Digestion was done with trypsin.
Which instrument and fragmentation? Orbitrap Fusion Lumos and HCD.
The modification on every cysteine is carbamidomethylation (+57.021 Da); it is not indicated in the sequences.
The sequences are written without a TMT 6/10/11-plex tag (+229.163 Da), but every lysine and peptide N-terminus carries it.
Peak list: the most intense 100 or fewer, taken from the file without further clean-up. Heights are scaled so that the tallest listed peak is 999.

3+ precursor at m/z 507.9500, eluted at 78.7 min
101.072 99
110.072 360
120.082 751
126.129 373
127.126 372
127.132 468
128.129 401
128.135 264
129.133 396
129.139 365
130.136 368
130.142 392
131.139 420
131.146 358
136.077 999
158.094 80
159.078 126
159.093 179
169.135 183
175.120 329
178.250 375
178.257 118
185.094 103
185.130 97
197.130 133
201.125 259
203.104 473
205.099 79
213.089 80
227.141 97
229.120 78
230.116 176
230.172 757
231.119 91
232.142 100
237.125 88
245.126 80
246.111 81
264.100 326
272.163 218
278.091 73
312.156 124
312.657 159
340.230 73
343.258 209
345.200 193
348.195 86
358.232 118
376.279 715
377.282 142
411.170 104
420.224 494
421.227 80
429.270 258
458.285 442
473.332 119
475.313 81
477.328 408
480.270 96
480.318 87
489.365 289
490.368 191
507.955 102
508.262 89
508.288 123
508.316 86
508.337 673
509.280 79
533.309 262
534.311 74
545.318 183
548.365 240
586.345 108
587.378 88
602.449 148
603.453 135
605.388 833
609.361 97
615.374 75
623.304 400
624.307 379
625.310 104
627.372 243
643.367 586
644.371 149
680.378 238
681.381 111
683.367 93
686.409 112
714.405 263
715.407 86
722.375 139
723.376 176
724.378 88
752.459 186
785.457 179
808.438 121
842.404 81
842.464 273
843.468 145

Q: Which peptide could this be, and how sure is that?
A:
#1 IDQGAQFIGTSR, 0.99

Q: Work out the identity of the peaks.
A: 175.12 y1 +R, 420.22 y4 +GTS, 533.31 y5 +I, 680.38 y6 +F, 808.44 y7 +Q, 343.26 b1 +I, 458.29 b2 +D, 586.35 b3 +Q, 643.37 b4 +G, 714.41 b5 +A, 842.46 b6 +Q, 158.09 y1-NH3, 245.13 y2-NH3, 615.37 a4, 686.41 a5, 246.11 int(GTS), 272.16 int(IGT), 101.07 imm(Q), 120.08 imm(F), 230.17 tag ion, 126.13 tag reporter, 127.13 tag reporter, 127.13 tag reporter, 128.13 tag reporter, 128.14 tag reporter, 129.13 tag reporter, 129.14 tag reporter, 130.14 tag reporter, 130.14 tag reporter, 131.14 tag reporter, 131.15 tag reporter, 421.23 y4 M+1, 534.31 y5 M+1, 644.37 b4 M+1, 681.38 y6 M+1, 715.41 b5 M+1, 843.47 b6 M+1